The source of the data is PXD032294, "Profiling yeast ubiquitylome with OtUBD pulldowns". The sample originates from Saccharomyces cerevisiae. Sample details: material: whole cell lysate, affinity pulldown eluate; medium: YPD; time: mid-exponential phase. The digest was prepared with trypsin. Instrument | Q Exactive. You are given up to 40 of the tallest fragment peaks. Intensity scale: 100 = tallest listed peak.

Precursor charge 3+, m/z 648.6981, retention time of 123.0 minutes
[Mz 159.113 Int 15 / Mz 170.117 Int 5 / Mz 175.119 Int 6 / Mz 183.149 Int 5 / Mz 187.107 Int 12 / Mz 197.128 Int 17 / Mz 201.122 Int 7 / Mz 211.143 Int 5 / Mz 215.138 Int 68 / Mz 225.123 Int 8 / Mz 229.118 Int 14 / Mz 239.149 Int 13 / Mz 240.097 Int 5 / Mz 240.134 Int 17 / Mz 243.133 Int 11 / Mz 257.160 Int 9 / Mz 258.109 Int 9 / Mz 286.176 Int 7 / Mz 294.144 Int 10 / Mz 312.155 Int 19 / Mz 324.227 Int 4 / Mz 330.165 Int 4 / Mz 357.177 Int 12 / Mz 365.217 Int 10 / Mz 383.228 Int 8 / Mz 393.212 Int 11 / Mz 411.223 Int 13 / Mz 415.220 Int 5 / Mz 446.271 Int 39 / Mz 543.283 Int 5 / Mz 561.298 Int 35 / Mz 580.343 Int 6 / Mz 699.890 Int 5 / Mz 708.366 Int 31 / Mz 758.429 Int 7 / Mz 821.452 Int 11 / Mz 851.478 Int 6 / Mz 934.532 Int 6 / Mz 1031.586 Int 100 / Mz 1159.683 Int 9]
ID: EISVVEQKPLLFN(deam)GTIR [very strong]
Mods: deamidation on N13
Error: -0.2 ppm
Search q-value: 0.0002
Protein match: Alpha-factor-transporting ATPase (STE6, P12866)
Marked peaks: y1 = 175.119, y4 = 446.271, y5 = 561.298, y6 = 708.366, y7 = 821.452, y8 = 934.532, y9 = 1031.586, y10 = 1159.683, y10²⁺ = 580.343, y13²⁺ = 758.429, y15²⁺ = 851.478, b2 = 243.133, b3 = 330.165, y5-H2O = 543.283, y12-H2O²⁺ = 699.890, b2-H2O = 225.123, b3-H2O = 312.155, a2 = 215.138, int(SV-CO) = 159.113, int(PL-CO) = 183.149, int(SV) = 187.107, int(IS) = 201.122, int(PL) = 211.143, int(VE) = 229.118, int(EQ-H2O) = 240.097, int(QK) = 257.160, int(EQ) = 258.109, int(SVV) = 286.176, int(PLL) = 324.227, int(VEQ) = 357.177, int(SVVE) = 415.220